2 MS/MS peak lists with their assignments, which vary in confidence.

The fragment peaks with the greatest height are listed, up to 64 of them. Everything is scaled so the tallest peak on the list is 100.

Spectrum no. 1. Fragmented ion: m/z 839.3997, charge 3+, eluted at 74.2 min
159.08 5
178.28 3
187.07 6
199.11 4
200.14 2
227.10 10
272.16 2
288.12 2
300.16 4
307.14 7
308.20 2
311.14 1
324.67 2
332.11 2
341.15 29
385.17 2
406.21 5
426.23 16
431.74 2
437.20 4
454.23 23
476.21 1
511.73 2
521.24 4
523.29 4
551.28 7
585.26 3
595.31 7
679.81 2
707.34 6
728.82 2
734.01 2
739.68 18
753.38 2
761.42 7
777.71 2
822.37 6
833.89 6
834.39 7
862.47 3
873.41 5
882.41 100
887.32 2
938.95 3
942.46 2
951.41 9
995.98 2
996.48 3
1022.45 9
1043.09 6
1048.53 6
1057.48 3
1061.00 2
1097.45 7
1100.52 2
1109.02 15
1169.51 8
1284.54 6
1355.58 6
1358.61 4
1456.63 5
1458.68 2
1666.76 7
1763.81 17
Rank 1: DAIPENLPPLTADFAEDK(cm)DVC(cam)K
Estimated probability: 0.75
Fragment matches:
159.08,a2+
187.07,b2+
199.11,internal-PE-CO
227.10,internal-PE
272.16,a3+
288.12,internal-TAD
300.16,b3+
307.14,y2+
308.20,internal-LPP
341.15,internal-PEN
406.21,y3+
454.23,internal-IPEN
476.21,y7++
511.73,y8++
521.24,y4+
551.28,internal-PENLP
585.26,y9++
595.31,internal-PPLTAD
707.34,y5+
728.82,y12++
739.68,y19+++
753.38,b7+
822.37,y6+
833.89,y14++
834.39,y14++ iso1
873.41,y15-H2O++
882.41,y15++
938.95,y16++
951.41,y7+
995.98,y17++
996.48,y17++ iso1
1022.45,y8+
1100.52,y19-NH3++
1109.02,y19++
1169.51,y9+
1284.54,y10+
1355.58,y11+
1456.63,y12+
1666.76,y14+
1763.81,y15+

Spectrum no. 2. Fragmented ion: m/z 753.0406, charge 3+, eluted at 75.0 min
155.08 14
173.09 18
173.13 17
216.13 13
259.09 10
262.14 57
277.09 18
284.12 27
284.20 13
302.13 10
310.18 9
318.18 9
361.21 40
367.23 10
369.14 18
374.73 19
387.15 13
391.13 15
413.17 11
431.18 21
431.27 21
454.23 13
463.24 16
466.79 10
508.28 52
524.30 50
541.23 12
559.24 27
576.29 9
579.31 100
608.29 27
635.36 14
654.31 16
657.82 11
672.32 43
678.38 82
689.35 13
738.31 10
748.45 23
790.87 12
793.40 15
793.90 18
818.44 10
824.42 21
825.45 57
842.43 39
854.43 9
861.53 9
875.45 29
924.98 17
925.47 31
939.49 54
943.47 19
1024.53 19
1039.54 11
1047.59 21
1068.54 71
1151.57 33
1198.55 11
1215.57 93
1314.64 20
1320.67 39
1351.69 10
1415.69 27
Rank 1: ATEEQLK(ac)TVM(ox)ENFVAFVDK
Estimated probability: 0.90
Chemical formula: C100H157N23O34S
Fragment matches:
155.08,b2-H2O+
173.09,b2+
259.09,internal-EE
262.14,y2+
277.09,internal-M(ox)E
284.12,b3-H2O+
284.20,internal-LK(ac)
302.13,b3+
318.18,internal-FVA
361.21,y3+
369.14,internal-EEQ-H2O
387.15,internal-EEQ
391.13,internal-M(ox)EN
413.17,b4-H2O+
431.18,b4+
463.24,b8-H2O++
508.28,y4+
541.23,b5-H2O+
559.24,b5+
576.29,y10-CH4SO++
579.31,y5+
608.29,y10++
654.31,b6-H2O+
657.82,y11++
672.32,b6+
678.38,y6+
793.40,y13++
793.90,y13++ iso1
824.42,b7-H2O+
825.45,y7+
842.43,b7+
925.47,b8-H2O+
939.49,y8+
943.47,b8+
1024.53,b9-H2O+
1068.54,y9+
1151.57,y10-CH4SO+
1198.55,y10-NH3+
1215.57,y10+
1314.64,y11+
1351.69,y12-CH4SO+
1415.69,y12+

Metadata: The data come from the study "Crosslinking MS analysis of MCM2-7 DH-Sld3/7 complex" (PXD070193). Organism of origin: Saccharomyces cerevisiae. BS3-crosslinked complex, glycerol gradient purified, acetone precipitated, reduced, alkylated, LysC/trypsin digested, C18 StageTip desalted, Superdex 30 SEC fractionated; nanoLC-MS/MS on Orbitrap Fusion Lumos. Peptides were produced with trypsin as the protease. The measurements were made on Orbitrap Fusion Lumos.